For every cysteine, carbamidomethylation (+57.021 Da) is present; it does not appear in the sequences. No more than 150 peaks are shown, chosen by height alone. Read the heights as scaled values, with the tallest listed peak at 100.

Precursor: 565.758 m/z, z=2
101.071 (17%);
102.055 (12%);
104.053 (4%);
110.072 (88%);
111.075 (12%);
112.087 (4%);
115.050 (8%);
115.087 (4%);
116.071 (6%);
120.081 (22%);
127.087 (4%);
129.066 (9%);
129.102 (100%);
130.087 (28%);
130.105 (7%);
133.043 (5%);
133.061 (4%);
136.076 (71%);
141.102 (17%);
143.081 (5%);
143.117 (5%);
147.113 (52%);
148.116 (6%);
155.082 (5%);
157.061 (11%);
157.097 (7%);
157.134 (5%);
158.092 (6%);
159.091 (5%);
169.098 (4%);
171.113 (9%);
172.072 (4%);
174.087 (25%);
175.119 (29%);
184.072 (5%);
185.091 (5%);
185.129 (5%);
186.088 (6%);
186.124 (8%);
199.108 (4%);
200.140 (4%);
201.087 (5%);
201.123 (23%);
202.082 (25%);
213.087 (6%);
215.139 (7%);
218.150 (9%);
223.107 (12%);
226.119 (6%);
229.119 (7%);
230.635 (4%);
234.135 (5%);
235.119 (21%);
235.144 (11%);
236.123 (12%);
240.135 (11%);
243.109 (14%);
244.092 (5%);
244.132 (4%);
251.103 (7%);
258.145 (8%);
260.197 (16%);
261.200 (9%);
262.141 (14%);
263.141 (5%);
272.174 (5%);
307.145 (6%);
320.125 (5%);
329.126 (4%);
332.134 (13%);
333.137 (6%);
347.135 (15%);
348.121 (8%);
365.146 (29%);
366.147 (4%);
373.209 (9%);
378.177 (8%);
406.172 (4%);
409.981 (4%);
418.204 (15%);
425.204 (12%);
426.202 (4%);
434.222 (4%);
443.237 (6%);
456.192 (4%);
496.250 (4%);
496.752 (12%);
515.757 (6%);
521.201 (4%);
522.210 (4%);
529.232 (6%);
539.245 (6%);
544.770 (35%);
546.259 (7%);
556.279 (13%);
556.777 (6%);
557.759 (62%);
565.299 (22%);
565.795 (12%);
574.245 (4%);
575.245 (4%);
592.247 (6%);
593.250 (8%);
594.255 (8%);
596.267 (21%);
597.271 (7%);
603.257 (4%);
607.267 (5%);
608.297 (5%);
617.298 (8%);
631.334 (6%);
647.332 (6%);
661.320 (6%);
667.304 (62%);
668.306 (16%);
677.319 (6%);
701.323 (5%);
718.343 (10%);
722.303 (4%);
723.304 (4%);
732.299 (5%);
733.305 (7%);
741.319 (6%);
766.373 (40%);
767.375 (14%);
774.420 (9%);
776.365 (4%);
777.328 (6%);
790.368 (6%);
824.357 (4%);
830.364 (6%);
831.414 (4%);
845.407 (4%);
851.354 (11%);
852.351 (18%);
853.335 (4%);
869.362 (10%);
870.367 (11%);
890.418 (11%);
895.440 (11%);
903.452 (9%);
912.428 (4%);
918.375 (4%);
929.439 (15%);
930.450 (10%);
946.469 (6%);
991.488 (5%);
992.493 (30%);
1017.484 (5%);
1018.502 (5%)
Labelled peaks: [(147.113, "y1 +K"), (262.141, "y2 +D"), (425.204, "y3 +Y"), (539.245, "y4 +N"), (596.267, "y5 +G"), (667.304, "y6 +A"), (766.373, "y7 +V"), (929.439, "y8 +Y"), (202.082, "b2 +NS"), (365.146, "b3 +Y"), (129.102, "y1-H2O"), (130.087, "y1-NH3"), (244.132, "y2-H2O"), (184.072, "b2-H2O"), (347.135, "b3-H2O"), (348.121, "b3-NH3"), (852.351, "b8-NH3"), (174.087, "a2"), (243.109, "internal-AGN"), (406.172, "internal-AGNY"), (136.076, "immonium Y"), (130.105, "y1-H2O+i"), (148.116, "y1+i"), (263.141, "y2+i"), (366.147, "b3+i"), (597.271, "y5+i"), (668.306, "y6+i"), (767.375, "y7+i"), (930.450, "y8+i")]
Leading candidate: NSYVAGNYDK
Probability: 99%
Molecular formula: C49H71N13O18 | Intensity explained: 37% | Backbone bonds with an ion: 8 of 9 | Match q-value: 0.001 | Termini: one end was not made by the enzyme | Order not fixed by the main ion series: N1-S2

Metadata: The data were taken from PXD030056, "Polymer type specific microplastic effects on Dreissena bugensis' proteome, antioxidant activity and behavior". Organism(s): Dreissena rostriformis bugensis. Conditions of this sample: material: digestive gland. Proteolysis was carried out with trypsin. The instrument in this experiment was Q Exactive HF-X.